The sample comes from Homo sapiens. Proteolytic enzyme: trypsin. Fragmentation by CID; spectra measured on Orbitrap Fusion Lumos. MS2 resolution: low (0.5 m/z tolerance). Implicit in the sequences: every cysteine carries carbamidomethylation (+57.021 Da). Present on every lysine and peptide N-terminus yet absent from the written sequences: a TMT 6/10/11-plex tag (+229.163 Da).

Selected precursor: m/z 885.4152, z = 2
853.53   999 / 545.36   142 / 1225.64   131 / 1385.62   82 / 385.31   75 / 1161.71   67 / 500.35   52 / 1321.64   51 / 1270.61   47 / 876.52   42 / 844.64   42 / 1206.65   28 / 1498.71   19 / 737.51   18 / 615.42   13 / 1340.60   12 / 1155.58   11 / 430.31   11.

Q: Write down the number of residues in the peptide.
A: It contains 13 residues.

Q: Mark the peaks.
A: y3 +LPR at 385.31, y4 +D at 500.35, y5 +D at 615.42, y10 at 1225.64, y11 +D at 1340.60, b2 +TV at 430.31, b3 +D at 545.36, b8 at 1155.58, b9 +D at 1270.61, b10 +D at 1385.62, b11 +L at 1498.71, a5 at 737.51, prec-H2O^2 at 876.52

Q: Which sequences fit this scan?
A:
#1 TVDGYM(+15.99)NEDDLPR (prob. 99%)

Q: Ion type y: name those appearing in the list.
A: y3, y4, y5, y10 and y11.